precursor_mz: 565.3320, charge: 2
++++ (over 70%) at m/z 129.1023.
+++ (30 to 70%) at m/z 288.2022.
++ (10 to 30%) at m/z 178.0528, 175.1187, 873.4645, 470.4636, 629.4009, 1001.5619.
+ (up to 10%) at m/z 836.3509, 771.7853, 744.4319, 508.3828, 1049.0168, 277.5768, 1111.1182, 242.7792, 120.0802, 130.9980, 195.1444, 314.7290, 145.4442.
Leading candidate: KKEDVLEIR (confidence 0.99)
Modifications: none | Calculated monoisotopic mass: 1128.6503 Da | Bond coverage: 6 of 8
Peak labels: [(175.1187, "y1"), (288.2022, "y2"), (629.4009, "y5"), (744.4319, "y6"), (873.4645, "y7"), (1001.5619, "y8")]

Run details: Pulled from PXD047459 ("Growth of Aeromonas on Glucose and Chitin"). The study's record names Aeromonas bestiarum and Aeromonas rivuli. Two Aeromonas strains found in drinking water distribution systems were grown in biological triplicate shake flasks on M9 minimal medium with either glucose or amorphous chitin as the sole carbon (and, for chitin, nitrogen) source. Cell pellets and culture supernatants (secretome) were harvested at the growth plateau and analysed by label-free quantitative shotgun proteomics. The aim was to find the enzymes, transporters and pathways used to degrade and use chitin. The sample: strain: DSM 13956; material: culture supernatant (secretome); medium: M9 minimal medium with amorphous chitin 0.5 g/L. The digesting enzyme was trypsin. Recorded with HCD fragmentation (instrument: Q Exactive HF).